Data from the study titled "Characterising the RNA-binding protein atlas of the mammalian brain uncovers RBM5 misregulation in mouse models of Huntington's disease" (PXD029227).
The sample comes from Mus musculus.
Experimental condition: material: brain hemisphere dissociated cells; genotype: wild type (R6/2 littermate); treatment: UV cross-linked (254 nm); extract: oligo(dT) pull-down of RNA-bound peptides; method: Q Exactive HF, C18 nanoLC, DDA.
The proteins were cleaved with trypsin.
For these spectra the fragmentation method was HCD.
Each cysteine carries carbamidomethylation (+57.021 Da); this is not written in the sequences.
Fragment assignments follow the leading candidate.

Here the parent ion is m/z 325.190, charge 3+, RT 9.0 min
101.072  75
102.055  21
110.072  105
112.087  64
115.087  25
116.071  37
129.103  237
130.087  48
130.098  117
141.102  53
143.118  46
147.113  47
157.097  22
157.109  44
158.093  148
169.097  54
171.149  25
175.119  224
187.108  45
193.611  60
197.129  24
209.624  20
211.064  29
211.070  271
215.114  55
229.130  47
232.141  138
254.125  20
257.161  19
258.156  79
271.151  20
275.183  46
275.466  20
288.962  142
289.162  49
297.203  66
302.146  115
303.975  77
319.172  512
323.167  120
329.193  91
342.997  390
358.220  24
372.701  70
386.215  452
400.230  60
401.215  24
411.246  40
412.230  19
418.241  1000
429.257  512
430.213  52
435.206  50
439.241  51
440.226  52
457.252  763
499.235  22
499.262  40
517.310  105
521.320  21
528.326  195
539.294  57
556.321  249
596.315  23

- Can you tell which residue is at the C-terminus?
  Arginine, symbol R.

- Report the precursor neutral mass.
  The neutral mass is 972.548 Da, from (m/z − 1.00728) × 3.

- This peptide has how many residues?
  The peptide is 9 residues long.

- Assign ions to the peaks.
  175.119 [y(1)], 232.141 [y(2)], 319.172 [y(3)], 418.241 [y(4)], 209.624 [y(4)(2+)], 517.310 [y(5)], 258.156 [b(2)], 386.215 [b(3)], 193.611 [b(3)(2+)], 457.252 [b(4)], 229.130 [b(4)(2+)], 556.321 [b(5)], 157.109 [y(1)-H2O], 158.093 [y(1)-NH3], 215.114 [y(2)-NH3], 302.146 [y(3)-NH3], 400.230 [y(4)-H2O], 401.215 [y(4)-NH3], 439.241 [b(4)-H2O], 440.226 [b(4)-NH3], 539.294 [b(5)-NH3], 358.220 [a(3)], 429.257 [a(4)], 528.326 [a(5)], 169.097 [int VS-H2O], 187.108 [int VS], 101.072 [immonium Q], 112.087 [immonium R-NH3]

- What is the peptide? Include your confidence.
  RTQAVVSGR
ID confidence: secure

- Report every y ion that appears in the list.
  y1, y2, y3, y4 and y5.

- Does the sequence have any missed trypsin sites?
  Count: 1. Location: after R1.

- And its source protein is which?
  YTH domain-containing protein 1 (Ythdc1, E9Q5K9), residues 675 to 683.